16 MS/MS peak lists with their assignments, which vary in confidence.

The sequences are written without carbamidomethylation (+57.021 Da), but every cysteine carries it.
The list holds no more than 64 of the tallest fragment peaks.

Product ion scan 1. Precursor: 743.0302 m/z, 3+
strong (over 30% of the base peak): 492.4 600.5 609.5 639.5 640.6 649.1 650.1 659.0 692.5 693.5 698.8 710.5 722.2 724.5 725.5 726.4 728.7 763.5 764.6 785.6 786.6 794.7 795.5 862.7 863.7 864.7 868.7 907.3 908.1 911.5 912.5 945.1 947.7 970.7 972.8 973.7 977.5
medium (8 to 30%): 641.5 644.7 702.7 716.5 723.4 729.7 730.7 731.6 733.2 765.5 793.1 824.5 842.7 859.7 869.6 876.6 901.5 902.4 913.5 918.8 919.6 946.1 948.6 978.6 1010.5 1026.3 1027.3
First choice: STLGHQYDN[+0.9840]SLVSNAFGFLR, 0.65; STLGHQ[+0.9840]YDNSLVSNAFGFLR, 0.10; other, 0.25
Ion assignments (best match): {"y(8)": 911.5, "b(12)++": 659.0, "y(8) isotope": 912.5, "y(5)": 639.5, "b(16)++": 868.7, "y(4)": 492.4, "y(6)": 710.5, "b(11)++": 609.5, "b(18)++": 970.7, "y(7)": 824.5, "b(13)++": 702.7, "y(9)": 1010.5, "b(8)": 902.4}

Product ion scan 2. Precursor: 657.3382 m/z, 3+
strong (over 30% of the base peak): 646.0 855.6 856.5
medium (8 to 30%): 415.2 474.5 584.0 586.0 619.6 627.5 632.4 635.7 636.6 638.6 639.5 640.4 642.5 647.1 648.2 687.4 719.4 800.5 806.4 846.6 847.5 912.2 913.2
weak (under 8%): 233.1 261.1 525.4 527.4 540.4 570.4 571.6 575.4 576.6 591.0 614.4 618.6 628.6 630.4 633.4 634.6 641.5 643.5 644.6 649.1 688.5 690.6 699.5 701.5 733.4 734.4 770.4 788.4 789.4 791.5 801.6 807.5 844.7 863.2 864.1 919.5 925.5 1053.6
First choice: FLN[+0.9840]GHPLDGAM[+15.9949]LNDLVVK, 0.60; other, 0.40
Ion assignments: {"y(16)++": 855.6, "b(4)-H2O": 415.2, "y(6)": 687.4, "b(12)++": 642.5, "y(7)": 800.5, "b(11)++": 586.0, "y(16)-H2O++": 846.6, "y(17)++": 912.2, "y(8)++": 474.5, "y(7) isotope": 801.6, "a(2)": 233.1, "y(6) isotope": 688.5, "b(13)++": 699.5, "b(2)": 261.1, "b(5)": 570.4}

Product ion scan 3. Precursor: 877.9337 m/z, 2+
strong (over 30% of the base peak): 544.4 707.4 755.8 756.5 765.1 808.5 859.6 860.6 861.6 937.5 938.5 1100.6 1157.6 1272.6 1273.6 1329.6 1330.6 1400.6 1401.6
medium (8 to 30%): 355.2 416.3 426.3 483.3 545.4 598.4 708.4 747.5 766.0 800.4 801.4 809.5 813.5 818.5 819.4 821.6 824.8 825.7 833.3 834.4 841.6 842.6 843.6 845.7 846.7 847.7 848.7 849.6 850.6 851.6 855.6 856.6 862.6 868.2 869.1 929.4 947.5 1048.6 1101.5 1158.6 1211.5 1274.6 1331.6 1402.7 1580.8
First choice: LLQAGN[+0.9840]GYETYQQLR, 0.99
Order not fixed by the main ion series: Q13-L14
Ion assignments: {"y(13)++": 765.1, "y(11)": 1329.6, "y(7)": 937.5, "y(6)": 808.5, "y(10)": 1272.6, "y(12)": 1400.6, "y(9)": 1157.6, "y(11) isotope": 1330.6, "y(4)": 544.4, "y(10) isotope": 1273.6, "y(5)": 707.4, "y(7) isotope": 938.5, "y(12) isotope": 1401.6, "y(8)": 1100.6, "prec-H2O++": 869.1, "b(8)": 818.5, "y(9) isotope": 1158.6, "y(6) isotope": 809.5, "y(8) isotope": 1101.5, "b(3)": 355.2, "b(9)": 947.5, "y(14)++": 821.6, "b(8)-H2O": 800.4, "y(3)": 416.3, "y(5) isotope": 708.4, "b(6)": 598.4, "b(5)": 483.3, "b(8) isotope": 819.4, "b(4)": 426.3, "y(4) isotope": 545.4, "b(9)-H2O": 929.4, "b(10)": 1048.6, "b(11)": 1211.5, "b(14)": 1580.8}

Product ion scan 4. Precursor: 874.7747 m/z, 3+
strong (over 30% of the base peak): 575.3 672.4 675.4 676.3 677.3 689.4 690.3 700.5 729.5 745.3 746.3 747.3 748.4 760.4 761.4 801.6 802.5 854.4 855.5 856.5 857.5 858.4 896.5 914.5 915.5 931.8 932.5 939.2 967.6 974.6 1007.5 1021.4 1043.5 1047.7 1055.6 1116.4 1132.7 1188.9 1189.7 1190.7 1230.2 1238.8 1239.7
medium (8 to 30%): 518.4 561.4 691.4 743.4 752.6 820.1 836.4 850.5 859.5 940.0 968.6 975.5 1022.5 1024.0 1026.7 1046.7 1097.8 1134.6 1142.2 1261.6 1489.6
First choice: LDIATGETIEFAEVLM[+15.9949]IANGEE[+14.0157]VK, 0.45; LDIATGETIEFAEVLM[+15.9949]IANGE[+14.0157]EVK, 0.45; other, 0.10
Ion assignments (best match): {"y(6)": 689.4, "b(23)++": 1238.8, "b(9)": 914.5, "b(18)++": 967.6, "y(5)": 575.3, "b(7)": 700.5, "b(11)": 1190.7, "y(7)": 760.4, "b(14)++": 745.3, "b(10)": 1043.5, "b(9) isotope": 915.5, "b(9)-H2O": 896.5, "y(18)++": 1026.7, "y(4)": 518.4, "y(7)-NH3": 743.4, "b(12)": 1261.6}

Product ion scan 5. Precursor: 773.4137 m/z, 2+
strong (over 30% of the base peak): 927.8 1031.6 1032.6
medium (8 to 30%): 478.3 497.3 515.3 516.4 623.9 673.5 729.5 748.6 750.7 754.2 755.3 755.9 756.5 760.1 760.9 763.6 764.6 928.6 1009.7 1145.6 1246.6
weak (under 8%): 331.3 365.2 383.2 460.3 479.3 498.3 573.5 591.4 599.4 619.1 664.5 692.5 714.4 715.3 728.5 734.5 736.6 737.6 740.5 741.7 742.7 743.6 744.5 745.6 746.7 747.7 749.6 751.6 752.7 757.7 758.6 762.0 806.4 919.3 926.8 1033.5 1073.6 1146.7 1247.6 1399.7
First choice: Q[+0.9840]AVTNPQNTLFAIK, 0.98
Order not fixed by the main ion series: Q1-A2, P6-Q7, A12-I13
Ion assignments: {"y(9)": 1031.6, "y(9) isotope": 1032.6, "y(10)": 1145.6, "y(11)": 1246.6, "y(12)++": 673.5, "y(9)++": 516.4, "b(5)": 515.3, "y(11)++": 623.9, "y(4)": 478.3, "b(5)-H2O": 497.3, "y(10) isotope": 1146.7, "y(6)": 692.5, "y(7)": 806.4, "y(4)-H2O": 460.3, "y(11) isotope": 1247.6, "y(5)": 591.4, "y(3)": 331.3, "b(13)": 1399.7, "b(4)-H2O": 383.2}

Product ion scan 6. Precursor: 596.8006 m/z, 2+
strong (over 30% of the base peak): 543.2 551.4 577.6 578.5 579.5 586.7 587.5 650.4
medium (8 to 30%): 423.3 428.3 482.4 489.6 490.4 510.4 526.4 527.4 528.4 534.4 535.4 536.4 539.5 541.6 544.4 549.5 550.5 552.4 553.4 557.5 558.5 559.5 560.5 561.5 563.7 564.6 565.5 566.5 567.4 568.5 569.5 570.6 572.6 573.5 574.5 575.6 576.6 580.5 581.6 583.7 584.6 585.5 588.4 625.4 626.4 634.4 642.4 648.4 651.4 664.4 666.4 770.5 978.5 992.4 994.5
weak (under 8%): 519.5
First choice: VVDNVVQTM[+31.9898]R, 0.35; other, 0.65
Ion assignments: {"b(5)": 527.4, "y(5)": 666.4, "y(4)": 567.4, "b(5)-NH3": 510.4, "y(8)": 994.5, "b(4)": 428.3, "b(6)": 626.4, "b(5) isotope": 528.4}

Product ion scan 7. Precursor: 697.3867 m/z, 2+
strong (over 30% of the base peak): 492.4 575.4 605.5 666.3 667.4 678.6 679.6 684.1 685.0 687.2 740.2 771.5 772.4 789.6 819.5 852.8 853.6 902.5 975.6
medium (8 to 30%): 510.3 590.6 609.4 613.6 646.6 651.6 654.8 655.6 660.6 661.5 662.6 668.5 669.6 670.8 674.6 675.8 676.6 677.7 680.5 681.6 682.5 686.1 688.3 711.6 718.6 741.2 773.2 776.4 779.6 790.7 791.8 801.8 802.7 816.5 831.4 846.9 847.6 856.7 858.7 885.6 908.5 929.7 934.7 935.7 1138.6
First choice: [+42.0106]-VNYGVTLLPTFK, 0.85; other, 0.15
Order not fixed by the main ion series: V1-N2, G4-V5, P9-K12
Ion assignments: {"y(4)": 492.4, "y(7)": 819.5, "b(8)": 902.5, "b(7)-H2O": 771.5, "y(5)": 605.5, "b(7)": 789.6, "b(5)": 575.4, "y(9)": 975.6, "y(6)": 718.6, "y(10)": 1138.6, "b(7) isotope": 790.7}

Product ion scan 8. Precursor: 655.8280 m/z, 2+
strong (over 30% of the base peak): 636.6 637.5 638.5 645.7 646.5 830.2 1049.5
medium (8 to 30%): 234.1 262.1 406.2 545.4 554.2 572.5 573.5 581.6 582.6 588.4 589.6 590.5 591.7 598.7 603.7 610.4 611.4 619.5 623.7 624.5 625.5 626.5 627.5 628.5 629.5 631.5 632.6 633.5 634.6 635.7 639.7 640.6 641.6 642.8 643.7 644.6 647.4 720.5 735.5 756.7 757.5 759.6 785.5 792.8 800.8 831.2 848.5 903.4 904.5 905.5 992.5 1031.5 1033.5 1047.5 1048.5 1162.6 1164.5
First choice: NFGSGW[+15.9949]TWLVK, 0.75; other, 0.25
Ion assignments: {"y(9)": 1049.5, "b(9)-H2O": 1047.5, "y(7)": 905.5, "b(2)": 262.1, "b(10)": 1164.5, "a(2)": 234.1, "y(8)": 992.5, "y(6)": 848.5, "b(4)": 406.2, "y(4)": 545.4, "y(9)-H2O": 1031.5}

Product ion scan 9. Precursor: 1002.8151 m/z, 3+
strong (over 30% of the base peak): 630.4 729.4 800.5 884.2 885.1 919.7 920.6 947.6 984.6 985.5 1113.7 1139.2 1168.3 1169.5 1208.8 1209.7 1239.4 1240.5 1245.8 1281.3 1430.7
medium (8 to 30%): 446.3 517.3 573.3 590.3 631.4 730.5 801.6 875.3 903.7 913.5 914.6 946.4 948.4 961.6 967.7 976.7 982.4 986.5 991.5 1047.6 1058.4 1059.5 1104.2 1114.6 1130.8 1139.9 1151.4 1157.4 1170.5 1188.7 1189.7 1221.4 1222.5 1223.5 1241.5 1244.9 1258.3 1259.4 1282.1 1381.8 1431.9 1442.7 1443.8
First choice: GM[+15.9949]NTAVGDEGGYAPNLGSN[+0.9840]AEALAVIAEAVK, 0.40; GM[+15.9949]NTAVGDEGGYAPN[+0.9840]LGSNAEALAVIAEAVK, 0.25; GM[+15.9949]N[+0.9840]TAVGDEGGYAPNLGSNAEALAVIAEAVK, 0.20; other, 0.15
Ion assignments (best match): {"y(18)++": 884.2, "y(19)++": 919.7, "b(13)": 1239.4, "y(10)": 984.6, "y(8)": 800.5, "b(13) isotope": 1240.5, "y(7)": 729.4, "b(20)++": 947.6, "b(12)": 1168.3, "y(10) isotope": 985.5, "y(6)": 630.4, "y(11)": 1113.7, "b(27)++": 1281.3, "b(30)++": 1430.7, "b(24)++": 1139.2, "b(26)++": 1245.8, "y(9)": 913.5, "y(4)": 446.3, "y(5)": 517.3, "b(13)-NH3": 1222.5, "y(8) isotope": 801.6, "b(23)++": 1104.2, "b(13)-H2O": 1221.4, "y(11) isotope": 1114.6, "b(12)-NH3": 1151.4, "b(6)": 590.3, "y(7) isotope": 730.5, "b(13)-NH3 isotope": 1223.5, "b(22)++": 1047.6, "y(9) isotope": 914.6, "y(15)": 1443.8, "y(6) isotope": 631.4, "y(22)++": 1058.4, "b(6)-NH3": 573.3}

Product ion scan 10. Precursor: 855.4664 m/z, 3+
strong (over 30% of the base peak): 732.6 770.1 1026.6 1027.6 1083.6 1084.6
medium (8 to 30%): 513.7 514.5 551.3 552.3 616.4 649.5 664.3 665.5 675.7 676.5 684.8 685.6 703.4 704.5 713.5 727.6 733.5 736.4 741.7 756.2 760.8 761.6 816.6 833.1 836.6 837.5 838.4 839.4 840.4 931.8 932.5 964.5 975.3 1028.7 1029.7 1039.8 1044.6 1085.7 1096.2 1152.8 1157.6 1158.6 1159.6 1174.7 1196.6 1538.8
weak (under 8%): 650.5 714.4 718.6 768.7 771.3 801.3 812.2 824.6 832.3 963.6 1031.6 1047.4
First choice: AHVDIISPSAFETIGPIISELINK, 0.99
Order not fixed by the main ion series: A1-S7, P8-T13, P16-I17, N23-K24
Ion assignments: {"y(10)": 1083.6, "y(9)": 1026.6, "y(10) isotope": 1084.6, "b(14)-H2O++": 732.6, "b(15)++": 770.1, "y(9) isotope": 1027.6, "b(14)++": 741.7, "b(13)++": 684.8, "b(22)++": 1152.8, "y(6)": 703.4, "b(18)++": 931.8, "y(12)++ or b(6)": 649.5, "y(7)": 816.6, "y(11)": 1196.6, "y(5)": 616.4, "b(21)++": 1096.2, "y(6) isotope": 704.5, "b(15)": 1538.8, "b(19)++": 975.3, "b(7)": 736.4, "b(20)++": 1039.8, "a(10)": 963.6}

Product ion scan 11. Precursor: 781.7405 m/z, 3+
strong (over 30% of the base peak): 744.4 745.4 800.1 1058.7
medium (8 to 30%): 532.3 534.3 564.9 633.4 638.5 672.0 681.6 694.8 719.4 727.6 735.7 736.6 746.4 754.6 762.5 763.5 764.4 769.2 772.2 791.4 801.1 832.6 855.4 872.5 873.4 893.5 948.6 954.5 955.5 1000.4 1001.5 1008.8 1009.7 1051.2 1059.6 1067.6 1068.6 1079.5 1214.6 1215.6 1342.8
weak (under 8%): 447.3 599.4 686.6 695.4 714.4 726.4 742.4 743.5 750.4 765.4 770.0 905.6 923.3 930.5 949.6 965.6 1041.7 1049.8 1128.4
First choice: IIVTADHGFLFQQQPLSGQDK selected as M+1, 0.99
Order not fixed by the main ion series: V3-H7, G8-F9, P15-S17, G18-K21
Ion assignments: {"y(7)": 744.4, "y(19)++": 1058.7, "b(14)++": 800.1, "y(7) isotope": 745.4, "b(10)": 1067.6, "y(8)": 872.5, "b(9)": 954.5, "b(12)++": 672.0, "y(11)++": 638.5, "b(10) isotope": 1068.6, "b(11)": 1214.6, "b(10)++ or y(5)": 534.3, "y(9)": 1000.4, "y(12)++": 694.8, "b(11) isotope": 1215.6, "b(9) isotope": 955.5, "y(10)++": 564.9, "y(8)-NH3": 855.4, "y(8) isotope": 873.4, "b(12)": 1342.8, "y(9) isotope": 1001.5, "b(17)++": 948.6, "y(4)": 447.3, "y(10)": 1128.4, "y(7)-H2O": 726.4, "b(7)": 750.4}

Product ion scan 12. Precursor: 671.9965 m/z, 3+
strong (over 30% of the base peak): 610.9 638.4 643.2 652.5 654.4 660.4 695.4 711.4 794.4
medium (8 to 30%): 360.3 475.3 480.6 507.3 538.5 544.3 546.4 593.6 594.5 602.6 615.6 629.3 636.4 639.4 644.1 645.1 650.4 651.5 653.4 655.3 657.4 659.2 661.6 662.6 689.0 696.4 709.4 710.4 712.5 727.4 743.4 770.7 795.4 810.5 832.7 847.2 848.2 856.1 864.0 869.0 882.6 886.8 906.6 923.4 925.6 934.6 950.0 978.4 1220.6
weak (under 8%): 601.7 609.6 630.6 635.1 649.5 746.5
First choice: W[+31.9898]TPIM[+15.9949]STLLEVGYDNVK, 0.60; W[+31.9898]TP[+15.9949]IMSTLLEVGYDNVK, 0.05; other, 0.35
Ion assignments (best match): {"y(6)": 695.4, "b(11)++": 660.4, "b(10)++": 610.9, "y(5)": 638.4, "y(7)": 794.4, "b(16)++": 934.6, "y(4)": 475.3, "y(6) isotope": 696.4, "b(11)-H2O++": 651.5, "b(9)++": 546.4, "b(12)++": 689.0, "y(5) isotope": 639.4, "y(7) isotope": 795.4, "y(15)++": 848.2, "b(8)": 978.4, "b(16)-H2O++": 925.6, "b(13)++": 770.7, "y(3)": 360.3, "b(10)": 1220.6, "b(10)-H2O++": 601.7, "b(6)-H2O": 746.5}

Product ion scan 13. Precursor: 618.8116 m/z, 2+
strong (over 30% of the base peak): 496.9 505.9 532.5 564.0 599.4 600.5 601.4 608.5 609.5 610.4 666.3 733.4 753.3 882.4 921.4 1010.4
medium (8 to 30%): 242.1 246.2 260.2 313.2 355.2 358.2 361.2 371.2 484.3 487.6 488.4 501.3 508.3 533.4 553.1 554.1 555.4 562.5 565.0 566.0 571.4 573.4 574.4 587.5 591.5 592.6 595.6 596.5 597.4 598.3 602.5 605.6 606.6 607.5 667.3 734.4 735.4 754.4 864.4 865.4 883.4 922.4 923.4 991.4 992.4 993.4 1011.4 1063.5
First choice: LLQQ[+0.9840]SGTFDAR, 0.99
Order not fixed by the main ion series: G6-T7, A10-R11
Ion assignments: {"y(9)++": 505.9, "y(6)": 666.3, "y(7)": 753.3, "y(8)": 882.4, "y(9)": 1010.4, "b(5)": 571.4, "y(9)-H2O": 992.4, "y(4)": 508.3, "y(2)": 246.2, "y(8)-H2O": 864.4, "y(7) isotope": 754.4, "b(4)": 484.3, "y(8) isotope": 883.4, "y(9) isotope": 1011.4, "y(6) isotope": 667.3, "b(3)": 355.2, "y(10)++": 562.5, "b(9)": 991.4, "y(3)": 361.2}

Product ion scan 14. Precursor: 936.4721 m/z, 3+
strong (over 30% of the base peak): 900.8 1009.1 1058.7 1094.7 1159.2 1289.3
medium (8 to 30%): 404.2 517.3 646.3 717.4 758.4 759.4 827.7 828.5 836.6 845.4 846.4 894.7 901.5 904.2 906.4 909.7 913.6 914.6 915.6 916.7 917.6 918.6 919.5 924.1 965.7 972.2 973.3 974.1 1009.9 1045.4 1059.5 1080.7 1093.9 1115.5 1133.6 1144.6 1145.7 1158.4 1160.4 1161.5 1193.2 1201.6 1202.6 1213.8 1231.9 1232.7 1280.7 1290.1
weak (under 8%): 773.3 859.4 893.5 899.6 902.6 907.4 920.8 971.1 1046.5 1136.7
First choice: TQNFEAVAQYQFDFGLRPSIAYLK selected as M+1, 0.40; TQNFEAVAQ[+0.9840]YQFDFGLRPSIAYLK, 0.15; TQNFEAVAQYQ[+0.9840]FDFGLRPSIAYLK, 0.15; other, 0.30
Ion assignments (best match): {"y(17)++": 1009.1, "y(22)++": 1289.3, "y(18)++": 1058.7, "y(15)-H2O++": 900.8, "b(14)++": 845.4, "y(15)++": 909.7, "b(14)-H2O++": 836.6}

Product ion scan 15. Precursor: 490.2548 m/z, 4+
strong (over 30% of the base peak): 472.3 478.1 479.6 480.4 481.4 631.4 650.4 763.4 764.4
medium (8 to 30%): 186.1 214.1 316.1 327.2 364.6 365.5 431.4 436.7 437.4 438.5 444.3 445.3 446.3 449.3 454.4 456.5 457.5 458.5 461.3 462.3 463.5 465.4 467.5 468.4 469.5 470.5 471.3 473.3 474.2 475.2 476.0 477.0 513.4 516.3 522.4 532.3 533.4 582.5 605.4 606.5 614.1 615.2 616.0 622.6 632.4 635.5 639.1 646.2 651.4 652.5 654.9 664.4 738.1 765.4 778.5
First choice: QIVLNCGEEPSVVANTVK selected as M+1, 0.80; QIVLN[+0.9840]CGEEPSVVANTVK, 0.05; other, 0.15
Ion assignments (best match): {"y(6)": 631.4, "y(5)": 532.3, "y(10)++ or b(9)++": 522.4, "y(4)": 461.3, "a(2)": 214.1, "y(6) isotope": 632.4, "b(4)": 454.4, "y(5) isotope": 533.4}

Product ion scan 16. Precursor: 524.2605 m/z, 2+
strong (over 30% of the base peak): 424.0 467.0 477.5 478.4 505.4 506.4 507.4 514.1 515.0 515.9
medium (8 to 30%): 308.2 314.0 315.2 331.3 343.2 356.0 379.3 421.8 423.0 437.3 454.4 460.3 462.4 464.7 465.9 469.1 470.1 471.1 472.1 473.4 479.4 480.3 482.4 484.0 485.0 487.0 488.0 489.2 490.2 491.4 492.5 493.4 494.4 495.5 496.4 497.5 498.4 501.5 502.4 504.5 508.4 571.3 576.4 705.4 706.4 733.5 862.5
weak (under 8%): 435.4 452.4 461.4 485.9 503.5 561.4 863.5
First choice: unidentified

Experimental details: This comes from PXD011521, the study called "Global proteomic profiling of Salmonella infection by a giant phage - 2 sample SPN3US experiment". The protease here was trypsin. Data were collected on LTQ Orbitrap Velos. Fragments were measured at unit resolution, so match them within 0.5 m/z.